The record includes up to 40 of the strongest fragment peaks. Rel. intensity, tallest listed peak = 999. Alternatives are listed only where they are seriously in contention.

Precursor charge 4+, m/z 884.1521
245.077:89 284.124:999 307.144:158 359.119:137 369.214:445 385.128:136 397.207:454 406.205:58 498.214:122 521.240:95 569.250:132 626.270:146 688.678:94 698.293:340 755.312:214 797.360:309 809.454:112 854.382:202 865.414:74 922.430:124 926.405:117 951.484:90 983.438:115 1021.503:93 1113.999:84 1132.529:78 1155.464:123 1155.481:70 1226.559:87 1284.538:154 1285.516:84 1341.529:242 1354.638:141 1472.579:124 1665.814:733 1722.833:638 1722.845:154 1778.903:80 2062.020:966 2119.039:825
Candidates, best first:
1) SHC(+57.02)IAEVENDEMPADLPSLAADFVESK(+57.02)DVC(+57.02)K (0.35)
2) SHC(+57.02)IAEVENDEMPADLPSLAADFVE(+57.02)SKDVC(+57.02)K (0.20)
3) SHC(+57.02)IAEVENDE(+57.02)MPADLPSLAADFVESKDVC(+57.02)K (0.10)
4) another sequence or form (0.35)
The fragments leave the site open.
Observed mass: 3532.579 Da
Explained peaks (first sequence):
ion	m/z
internal-PAD	284.12
y2	307.14
internal-END	359.12
internal-PSLA	369.21
b3	385.13
internal-PADL	397.21
b4	498.21
y4	521.24
b5	569.25
b6	698.29
b7	797.36
y7	922.43
b8	926.41
y8	1021.50
b10	1155.48
y11	1354.64
y15	1722.83
y19	2119.04

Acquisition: This sample is of Homo sapiens origin. Conditions of this sample: material: cerebrospinal fluid. Digestion protease: trypsin. The instrument was Q Exactive. Note that fragments of known charge are reported as if singly charged.